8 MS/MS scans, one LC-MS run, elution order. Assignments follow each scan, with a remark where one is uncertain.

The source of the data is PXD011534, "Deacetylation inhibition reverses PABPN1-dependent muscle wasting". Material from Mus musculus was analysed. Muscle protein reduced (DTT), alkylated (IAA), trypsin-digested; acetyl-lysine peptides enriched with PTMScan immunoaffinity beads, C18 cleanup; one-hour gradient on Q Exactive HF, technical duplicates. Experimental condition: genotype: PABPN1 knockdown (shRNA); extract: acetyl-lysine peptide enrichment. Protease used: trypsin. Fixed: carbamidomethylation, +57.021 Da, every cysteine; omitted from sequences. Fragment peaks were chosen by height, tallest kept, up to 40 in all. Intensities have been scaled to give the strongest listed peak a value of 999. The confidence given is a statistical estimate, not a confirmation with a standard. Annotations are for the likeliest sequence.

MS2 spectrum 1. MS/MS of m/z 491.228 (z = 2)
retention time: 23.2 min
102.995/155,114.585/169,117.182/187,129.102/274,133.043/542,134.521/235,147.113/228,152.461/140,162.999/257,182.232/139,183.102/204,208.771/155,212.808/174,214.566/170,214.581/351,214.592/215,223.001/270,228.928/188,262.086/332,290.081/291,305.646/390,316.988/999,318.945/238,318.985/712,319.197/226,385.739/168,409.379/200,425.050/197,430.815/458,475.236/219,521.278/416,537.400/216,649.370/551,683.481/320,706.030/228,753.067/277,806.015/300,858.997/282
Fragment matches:
ion	m/z
y1+	147.113
y3+	319.197
y5+	521.278
b2+	290.081
y1-H2O+	129.102
a1+	133.043
a2+	262.086
Peptide: CEK(ac)AMTAK picked at isotope +1 (low)

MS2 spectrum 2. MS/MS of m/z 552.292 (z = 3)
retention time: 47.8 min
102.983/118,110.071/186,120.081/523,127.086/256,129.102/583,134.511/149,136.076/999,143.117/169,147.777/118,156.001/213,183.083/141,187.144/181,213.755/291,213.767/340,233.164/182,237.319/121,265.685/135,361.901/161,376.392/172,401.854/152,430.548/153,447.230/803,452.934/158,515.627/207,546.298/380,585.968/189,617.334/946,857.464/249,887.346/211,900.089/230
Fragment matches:
ion	m/z
y4+	447.230
y5+	546.298
b5+	617.334
b7-NH3+	857.464
a2+	233.164
imm F	120.081
imm Y	136.076
imm K(ac)	143.117
Peptide: IFRAEK(ac)SYAVQSGR picked at isotope +1 (low)

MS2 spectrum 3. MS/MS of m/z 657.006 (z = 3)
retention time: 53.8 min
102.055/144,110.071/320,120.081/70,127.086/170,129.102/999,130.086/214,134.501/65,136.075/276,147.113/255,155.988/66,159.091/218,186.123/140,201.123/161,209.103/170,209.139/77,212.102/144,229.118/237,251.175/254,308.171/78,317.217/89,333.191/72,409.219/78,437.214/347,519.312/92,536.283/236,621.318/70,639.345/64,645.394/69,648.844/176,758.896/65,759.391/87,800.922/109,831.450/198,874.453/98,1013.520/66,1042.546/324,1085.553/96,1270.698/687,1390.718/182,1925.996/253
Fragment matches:
ion	m/z
y1+	147.113
y2+	333.191
y4+	621.318
y6+	831.450
y8+	1042.546
b2+	229.118
b4+	437.214
b5+	536.283
y1-H2O+	129.102
y1-NH3+	130.086
a2+	201.123
a4+	409.219
internal AHV	308.171
imm E	102.055
imm H	110.071
imm Y	136.075
imm W	159.091
Peptide: VEAHVYGK(ac)PNPICKWK picked at isotope +1 (very high)

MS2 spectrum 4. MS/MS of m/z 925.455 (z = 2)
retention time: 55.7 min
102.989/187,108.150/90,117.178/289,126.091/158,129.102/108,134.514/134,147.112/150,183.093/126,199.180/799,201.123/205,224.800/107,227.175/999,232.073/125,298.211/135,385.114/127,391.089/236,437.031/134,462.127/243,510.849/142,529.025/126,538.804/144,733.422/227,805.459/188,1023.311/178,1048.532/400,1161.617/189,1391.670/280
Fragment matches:
ion	m/z
y1+	147.112
y6+	733.422
y9+	1048.532
y10+	1161.617
y12+	1391.670
b2+	227.175
b3+	298.211
y1-H2O+	129.102
a2+	199.180
internal AC	232.073
internal CDD	391.089
internal ACDD	462.127
imm K(ac)-NH3	126.091
Peptide: ILACDDLDEAAK(ac)M(ox)VVK picked at isotope +1 (high)

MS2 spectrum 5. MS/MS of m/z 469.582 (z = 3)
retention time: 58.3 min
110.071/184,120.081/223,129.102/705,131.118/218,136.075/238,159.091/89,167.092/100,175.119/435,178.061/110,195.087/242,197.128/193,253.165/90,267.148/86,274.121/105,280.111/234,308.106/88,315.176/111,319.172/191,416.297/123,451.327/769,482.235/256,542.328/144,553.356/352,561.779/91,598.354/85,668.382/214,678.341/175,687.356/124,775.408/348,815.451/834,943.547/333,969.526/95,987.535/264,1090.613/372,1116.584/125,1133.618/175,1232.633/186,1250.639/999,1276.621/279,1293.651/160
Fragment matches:
ion	m/z
y3+	416.297
y4+	553.356
y5+	668.382
y6+	815.451
b2+	274.121
y1-H2O+	129.102
imm H	110.071
imm F	120.081
Peptide: ICFK(ac)FDHLRK picked at isotope +1 (very high)

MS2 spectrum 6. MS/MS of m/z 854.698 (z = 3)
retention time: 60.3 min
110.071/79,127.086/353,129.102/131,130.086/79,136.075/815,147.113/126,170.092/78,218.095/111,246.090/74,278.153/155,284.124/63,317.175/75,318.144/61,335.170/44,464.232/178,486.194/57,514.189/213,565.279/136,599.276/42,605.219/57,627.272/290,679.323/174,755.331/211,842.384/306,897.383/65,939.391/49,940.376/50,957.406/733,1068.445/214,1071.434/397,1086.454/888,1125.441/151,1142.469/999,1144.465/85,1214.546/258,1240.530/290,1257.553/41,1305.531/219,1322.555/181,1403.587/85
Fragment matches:
ion	m/z
y1+	147.113
y2+	278.153
y3+	464.232
y4+	565.279
y5+	679.323
y6+	842.384
y8+	1086.454
b2+	246.090
b4+	514.189
b5+	627.272
b6+	755.331
b9+	1071.434
b10+	1142.469
b11+	1305.531
y1-H2O+	129.102
y1-NH3+	130.086
y8-H2O+	1068.445
b10-NH3+	1125.441
a2+	218.095
a4+	486.194
a5+	599.276
imm H	110.071
imm Y	136.075
Peptide: NMMHIQSDNAYK(ac)EDYNTWMK picked at isotope +1 (very high)

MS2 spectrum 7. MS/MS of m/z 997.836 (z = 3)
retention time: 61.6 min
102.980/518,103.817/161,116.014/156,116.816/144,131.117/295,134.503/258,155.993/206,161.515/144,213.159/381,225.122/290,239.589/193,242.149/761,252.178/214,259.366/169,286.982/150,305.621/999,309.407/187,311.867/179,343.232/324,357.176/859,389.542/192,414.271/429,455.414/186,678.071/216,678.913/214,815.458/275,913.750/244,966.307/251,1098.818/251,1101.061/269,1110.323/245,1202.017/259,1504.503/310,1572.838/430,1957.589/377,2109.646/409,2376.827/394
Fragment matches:
ion	m/z
y3+	343.232
y4+	414.271
y8+	815.458
b2+	242.149
b3+	357.176
b2-NH3+	225.122
Peptide: LQDYTGVEK(ac)DEVILQCEISKADAPVK picked at isotope +1 (low); LQDYTGVEK(ac)DEVILQ(deam)CEISKADAPVK (very low)

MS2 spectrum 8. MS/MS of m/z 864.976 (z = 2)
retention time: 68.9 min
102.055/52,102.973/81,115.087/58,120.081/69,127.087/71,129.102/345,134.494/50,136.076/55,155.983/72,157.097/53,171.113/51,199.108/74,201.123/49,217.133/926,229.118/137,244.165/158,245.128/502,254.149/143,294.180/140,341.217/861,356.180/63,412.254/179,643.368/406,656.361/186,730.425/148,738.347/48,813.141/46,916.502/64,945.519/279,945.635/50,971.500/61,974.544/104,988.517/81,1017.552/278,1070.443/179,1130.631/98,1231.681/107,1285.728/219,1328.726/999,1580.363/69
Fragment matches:
ion	m/z
y2+	244.165
y3+	341.217
y4+	412.254
y6+	730.425
y7+	916.502
y8+	1017.552
y9+	1130.631
y10+	1231.681
y11+	1328.726
b2+	157.097
b3+	254.149
y11-NH3++	656.361
a2+	129.102
internal PT-CO	171.113
internal PT	199.108
internal PF-CO	217.133
internal PF	245.128
imm F	120.081
Peptide: GVPFPTLTWFK(carb)APPK (high)